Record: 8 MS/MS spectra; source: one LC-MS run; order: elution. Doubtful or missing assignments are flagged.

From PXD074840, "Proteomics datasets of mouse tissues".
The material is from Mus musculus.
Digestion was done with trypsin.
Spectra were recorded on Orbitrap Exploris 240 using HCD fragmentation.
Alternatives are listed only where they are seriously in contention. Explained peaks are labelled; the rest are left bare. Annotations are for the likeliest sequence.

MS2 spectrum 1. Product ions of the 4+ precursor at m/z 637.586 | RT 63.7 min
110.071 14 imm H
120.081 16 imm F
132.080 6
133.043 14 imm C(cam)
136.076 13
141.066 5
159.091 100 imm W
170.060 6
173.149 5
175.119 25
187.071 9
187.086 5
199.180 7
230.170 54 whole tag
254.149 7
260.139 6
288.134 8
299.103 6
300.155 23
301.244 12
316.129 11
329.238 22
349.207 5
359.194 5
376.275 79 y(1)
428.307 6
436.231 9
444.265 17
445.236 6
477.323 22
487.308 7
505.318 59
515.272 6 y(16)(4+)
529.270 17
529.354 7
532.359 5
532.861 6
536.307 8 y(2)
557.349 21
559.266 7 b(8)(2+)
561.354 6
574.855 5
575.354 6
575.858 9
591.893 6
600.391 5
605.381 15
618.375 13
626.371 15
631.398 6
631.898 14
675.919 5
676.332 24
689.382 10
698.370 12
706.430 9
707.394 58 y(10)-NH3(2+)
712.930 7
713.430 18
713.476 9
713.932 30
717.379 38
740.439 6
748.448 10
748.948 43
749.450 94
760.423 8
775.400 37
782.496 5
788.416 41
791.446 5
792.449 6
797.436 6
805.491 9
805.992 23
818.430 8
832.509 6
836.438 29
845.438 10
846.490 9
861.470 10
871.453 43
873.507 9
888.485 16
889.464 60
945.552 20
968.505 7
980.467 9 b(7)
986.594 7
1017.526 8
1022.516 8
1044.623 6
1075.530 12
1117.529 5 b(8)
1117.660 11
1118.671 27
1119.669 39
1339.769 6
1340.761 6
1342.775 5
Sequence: (+229.16)-EMNSAFAHLPQGVLWTC(+57.02)K(+229.16)
Confidence in the match: possible
Likely also present: (+229.16)-VVTALC(+57.02)LLR (2+, m/z 637.40): y(1) 175.119, b(2) 428.307, b(3) 529.354, b(4) 600.391, b(5) 713.476, y(7) 846.490, b(6) 873.507, y(8) 945.552, b(7) 986.594

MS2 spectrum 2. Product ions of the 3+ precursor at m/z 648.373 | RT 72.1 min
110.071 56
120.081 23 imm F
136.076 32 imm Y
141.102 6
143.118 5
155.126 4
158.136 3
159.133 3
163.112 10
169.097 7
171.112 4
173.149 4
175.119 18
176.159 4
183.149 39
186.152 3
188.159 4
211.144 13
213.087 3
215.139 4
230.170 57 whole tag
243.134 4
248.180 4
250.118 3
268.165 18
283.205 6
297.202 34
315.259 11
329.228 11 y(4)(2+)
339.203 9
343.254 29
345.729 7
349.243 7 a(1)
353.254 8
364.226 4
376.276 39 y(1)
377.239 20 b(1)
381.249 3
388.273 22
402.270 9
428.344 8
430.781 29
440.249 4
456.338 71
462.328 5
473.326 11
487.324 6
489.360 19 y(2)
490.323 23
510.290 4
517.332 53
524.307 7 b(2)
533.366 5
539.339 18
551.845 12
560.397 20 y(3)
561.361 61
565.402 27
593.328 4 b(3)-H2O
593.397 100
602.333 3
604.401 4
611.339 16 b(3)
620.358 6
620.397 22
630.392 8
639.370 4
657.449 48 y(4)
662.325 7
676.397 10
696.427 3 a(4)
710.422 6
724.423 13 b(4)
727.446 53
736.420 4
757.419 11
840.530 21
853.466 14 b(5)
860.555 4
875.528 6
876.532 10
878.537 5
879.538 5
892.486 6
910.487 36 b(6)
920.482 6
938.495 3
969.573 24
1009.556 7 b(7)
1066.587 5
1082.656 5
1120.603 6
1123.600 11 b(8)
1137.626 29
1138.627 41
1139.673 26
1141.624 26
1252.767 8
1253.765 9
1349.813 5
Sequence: (+229.16)-FFSLEGVNYPALK(+229.16)
Confidence in the match: confident
Order not fixed by the main ion series: none
Likely also present: (+229.16)-LLHPLGIELPLQTLR (3+, m/z 648.07): y(1) 175.119, b(2) 456.338, b(3) 593.397, y(5) 630.392, y(6) 727.446, y(7) 840.530, b(6) 860.555, y(8) 969.573, y(9) 1082.656, y(10) 1139.673, y(11) 1252.767, y(12) 1349.813

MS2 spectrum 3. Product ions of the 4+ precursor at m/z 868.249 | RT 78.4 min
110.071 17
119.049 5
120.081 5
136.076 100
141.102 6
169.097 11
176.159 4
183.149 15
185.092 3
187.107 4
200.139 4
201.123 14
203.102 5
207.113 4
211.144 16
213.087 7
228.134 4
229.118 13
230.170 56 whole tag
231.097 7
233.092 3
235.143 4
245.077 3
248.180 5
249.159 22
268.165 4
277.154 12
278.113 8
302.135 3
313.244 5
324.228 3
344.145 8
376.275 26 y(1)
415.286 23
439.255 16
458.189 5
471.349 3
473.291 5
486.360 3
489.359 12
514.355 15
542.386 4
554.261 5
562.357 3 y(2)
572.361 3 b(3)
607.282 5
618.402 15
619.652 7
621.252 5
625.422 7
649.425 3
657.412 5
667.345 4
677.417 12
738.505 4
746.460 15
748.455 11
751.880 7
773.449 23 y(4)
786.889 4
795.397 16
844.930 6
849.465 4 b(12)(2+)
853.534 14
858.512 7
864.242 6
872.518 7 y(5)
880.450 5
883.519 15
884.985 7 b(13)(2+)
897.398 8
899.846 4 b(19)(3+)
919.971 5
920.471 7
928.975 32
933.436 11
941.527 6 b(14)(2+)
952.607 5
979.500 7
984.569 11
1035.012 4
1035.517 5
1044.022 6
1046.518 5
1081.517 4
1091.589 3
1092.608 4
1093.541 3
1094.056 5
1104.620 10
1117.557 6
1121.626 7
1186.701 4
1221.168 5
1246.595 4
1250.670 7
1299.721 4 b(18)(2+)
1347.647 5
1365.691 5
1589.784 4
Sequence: (+229.16)-TLQILRENLEEEAIIMK(+229.16)DVPNWK(+229.16)
Confidence in the match: probable
Order not fixed by the main ion series: T1-Q3, I4-E12, I15-D18, P20-N21

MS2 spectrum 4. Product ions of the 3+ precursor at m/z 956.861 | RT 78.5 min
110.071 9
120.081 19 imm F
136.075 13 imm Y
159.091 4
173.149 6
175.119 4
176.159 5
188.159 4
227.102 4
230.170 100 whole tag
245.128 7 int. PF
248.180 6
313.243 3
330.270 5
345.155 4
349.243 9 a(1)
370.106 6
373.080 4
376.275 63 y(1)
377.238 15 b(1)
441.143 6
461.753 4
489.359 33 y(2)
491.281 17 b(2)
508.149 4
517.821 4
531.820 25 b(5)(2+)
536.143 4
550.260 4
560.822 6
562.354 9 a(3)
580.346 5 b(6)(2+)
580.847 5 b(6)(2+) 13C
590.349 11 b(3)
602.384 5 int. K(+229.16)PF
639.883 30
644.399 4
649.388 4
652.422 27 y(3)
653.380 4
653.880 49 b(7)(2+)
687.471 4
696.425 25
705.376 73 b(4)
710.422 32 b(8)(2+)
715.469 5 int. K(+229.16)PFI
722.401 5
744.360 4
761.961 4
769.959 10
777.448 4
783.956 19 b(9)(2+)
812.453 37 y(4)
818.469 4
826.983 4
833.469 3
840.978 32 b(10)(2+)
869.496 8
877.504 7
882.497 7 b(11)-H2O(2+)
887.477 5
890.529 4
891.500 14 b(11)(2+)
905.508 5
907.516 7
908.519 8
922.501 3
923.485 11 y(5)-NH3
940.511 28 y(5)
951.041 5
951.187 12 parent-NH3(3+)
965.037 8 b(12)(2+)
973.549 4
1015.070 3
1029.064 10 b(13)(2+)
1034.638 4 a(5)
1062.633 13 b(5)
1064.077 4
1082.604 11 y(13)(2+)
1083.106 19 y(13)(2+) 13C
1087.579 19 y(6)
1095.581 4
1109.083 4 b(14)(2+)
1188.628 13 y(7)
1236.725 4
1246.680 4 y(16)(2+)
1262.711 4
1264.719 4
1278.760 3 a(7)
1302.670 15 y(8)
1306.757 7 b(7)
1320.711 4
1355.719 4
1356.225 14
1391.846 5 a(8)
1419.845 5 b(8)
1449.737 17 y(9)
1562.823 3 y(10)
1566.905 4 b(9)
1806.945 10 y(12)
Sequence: (+229.16)-FNVDK(+229.16)PFIFNTFQC(+57.02)YLK(+229.16)
Confidence in the match: confident
Order not fixed by the main ion series: none

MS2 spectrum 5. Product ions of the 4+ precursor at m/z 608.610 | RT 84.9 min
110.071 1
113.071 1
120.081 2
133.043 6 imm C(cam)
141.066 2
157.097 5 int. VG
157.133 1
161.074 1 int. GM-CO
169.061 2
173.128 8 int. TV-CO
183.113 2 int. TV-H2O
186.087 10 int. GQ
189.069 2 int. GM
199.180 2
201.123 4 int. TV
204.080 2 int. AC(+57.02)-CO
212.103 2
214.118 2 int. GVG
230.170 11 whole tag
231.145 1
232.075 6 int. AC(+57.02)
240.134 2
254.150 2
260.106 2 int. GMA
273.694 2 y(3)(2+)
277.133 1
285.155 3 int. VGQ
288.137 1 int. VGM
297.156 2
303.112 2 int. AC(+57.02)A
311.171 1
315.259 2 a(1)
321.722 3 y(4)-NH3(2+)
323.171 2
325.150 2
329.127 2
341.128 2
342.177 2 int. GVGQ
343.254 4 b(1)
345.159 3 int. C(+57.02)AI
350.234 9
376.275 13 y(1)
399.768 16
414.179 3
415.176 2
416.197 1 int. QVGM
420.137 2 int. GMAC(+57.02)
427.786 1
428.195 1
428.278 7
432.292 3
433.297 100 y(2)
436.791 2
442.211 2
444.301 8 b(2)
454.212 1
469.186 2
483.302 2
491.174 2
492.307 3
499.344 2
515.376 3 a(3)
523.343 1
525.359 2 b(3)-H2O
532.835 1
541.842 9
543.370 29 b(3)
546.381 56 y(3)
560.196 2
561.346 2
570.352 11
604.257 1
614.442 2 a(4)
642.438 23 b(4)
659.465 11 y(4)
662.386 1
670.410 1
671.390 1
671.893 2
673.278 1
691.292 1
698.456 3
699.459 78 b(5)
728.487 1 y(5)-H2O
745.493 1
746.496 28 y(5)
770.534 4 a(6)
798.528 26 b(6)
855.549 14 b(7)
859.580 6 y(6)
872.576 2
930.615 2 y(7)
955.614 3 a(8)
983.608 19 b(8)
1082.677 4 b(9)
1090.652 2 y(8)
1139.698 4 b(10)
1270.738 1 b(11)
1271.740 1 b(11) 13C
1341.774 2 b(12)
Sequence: (+229.16)-ITVVGVGQVGMAC(+57.02)AISILGK(+229.16)
Confidence in the match: confident
Order not fixed by the main ion series: none

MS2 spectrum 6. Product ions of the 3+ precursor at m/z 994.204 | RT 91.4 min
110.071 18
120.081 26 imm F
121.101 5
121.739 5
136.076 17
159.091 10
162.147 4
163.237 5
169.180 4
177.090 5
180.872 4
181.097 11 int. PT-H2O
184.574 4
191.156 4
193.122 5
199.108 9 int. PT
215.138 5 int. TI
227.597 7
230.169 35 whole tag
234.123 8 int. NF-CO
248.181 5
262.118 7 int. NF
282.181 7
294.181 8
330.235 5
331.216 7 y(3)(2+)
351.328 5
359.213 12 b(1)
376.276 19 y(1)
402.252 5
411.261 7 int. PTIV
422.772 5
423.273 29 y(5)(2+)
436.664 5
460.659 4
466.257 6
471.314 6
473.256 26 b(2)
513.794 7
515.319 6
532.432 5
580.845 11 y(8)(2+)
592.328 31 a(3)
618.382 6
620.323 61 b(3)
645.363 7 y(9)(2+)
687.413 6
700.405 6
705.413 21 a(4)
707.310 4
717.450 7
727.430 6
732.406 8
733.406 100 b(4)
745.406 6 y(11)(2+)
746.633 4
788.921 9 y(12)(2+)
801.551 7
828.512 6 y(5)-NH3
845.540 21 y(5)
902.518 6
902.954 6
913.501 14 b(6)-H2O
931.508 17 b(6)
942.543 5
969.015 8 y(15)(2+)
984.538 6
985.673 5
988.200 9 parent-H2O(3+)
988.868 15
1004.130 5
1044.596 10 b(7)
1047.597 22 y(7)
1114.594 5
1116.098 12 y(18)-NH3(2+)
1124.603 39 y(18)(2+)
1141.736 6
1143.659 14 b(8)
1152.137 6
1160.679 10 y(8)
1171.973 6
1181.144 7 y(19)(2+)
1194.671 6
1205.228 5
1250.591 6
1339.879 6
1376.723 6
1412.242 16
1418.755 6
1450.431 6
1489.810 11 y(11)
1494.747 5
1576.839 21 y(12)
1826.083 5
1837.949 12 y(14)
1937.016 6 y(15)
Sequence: (+229.16)-ENFIPTIVNFSAEEISDAIREK(+229.16)
Confidence in the match: confident
Order not fixed by the main ion series: P5-T6, N9-F10, A12-E13, S16-D17, A18-I19, R20-E21

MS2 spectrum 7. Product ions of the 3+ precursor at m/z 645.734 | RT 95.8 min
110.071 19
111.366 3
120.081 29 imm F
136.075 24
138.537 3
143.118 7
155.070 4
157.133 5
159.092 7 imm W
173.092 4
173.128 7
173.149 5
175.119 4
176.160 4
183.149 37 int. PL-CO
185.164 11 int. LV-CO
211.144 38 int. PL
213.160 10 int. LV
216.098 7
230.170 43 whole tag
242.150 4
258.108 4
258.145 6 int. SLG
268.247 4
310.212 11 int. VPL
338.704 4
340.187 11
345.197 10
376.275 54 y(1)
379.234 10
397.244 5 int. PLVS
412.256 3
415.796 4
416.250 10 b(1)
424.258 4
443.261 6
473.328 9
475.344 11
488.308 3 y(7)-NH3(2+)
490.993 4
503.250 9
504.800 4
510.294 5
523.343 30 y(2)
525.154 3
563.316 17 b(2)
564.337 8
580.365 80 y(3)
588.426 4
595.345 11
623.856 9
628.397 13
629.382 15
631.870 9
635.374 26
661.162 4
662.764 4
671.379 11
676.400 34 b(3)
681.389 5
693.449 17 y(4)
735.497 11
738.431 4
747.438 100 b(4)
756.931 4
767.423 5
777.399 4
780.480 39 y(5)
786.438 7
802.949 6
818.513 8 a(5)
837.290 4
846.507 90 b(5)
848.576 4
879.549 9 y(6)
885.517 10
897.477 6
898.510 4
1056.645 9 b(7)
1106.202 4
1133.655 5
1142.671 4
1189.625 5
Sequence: (+229.16)-WFLAVPLVSLGFK(+229.16)
Confidence in the match: confident
Order not fixed by the main ion series: P6-L7

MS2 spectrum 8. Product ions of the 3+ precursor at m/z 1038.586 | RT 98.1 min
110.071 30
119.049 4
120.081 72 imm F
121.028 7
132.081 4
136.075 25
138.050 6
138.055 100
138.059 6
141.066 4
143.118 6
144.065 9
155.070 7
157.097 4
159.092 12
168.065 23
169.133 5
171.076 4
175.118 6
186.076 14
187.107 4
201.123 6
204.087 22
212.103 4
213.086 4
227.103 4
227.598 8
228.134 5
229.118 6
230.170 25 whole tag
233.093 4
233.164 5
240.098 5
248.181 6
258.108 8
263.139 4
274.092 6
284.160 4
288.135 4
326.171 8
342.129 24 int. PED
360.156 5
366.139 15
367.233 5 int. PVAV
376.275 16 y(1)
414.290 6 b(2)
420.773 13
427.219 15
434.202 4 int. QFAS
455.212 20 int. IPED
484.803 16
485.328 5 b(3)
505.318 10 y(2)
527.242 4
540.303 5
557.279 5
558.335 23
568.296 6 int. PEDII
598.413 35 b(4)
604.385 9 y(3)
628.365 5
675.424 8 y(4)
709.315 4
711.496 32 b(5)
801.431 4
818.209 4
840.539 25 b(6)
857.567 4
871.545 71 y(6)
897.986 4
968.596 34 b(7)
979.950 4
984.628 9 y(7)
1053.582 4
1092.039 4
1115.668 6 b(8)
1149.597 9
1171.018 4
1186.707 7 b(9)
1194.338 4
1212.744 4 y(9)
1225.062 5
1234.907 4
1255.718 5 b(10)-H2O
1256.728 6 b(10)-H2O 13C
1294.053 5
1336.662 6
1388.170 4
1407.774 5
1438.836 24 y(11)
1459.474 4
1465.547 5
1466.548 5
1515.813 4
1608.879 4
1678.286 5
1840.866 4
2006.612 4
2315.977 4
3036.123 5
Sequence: (+229.16)-AIALLEQFASMTGIPEDIIPVAVEK(+229.16)
Confidence in the match: confident
Order not fixed by the main ion series: A1-I2, S10-I14, P15-E16, D17-I18, P20-V21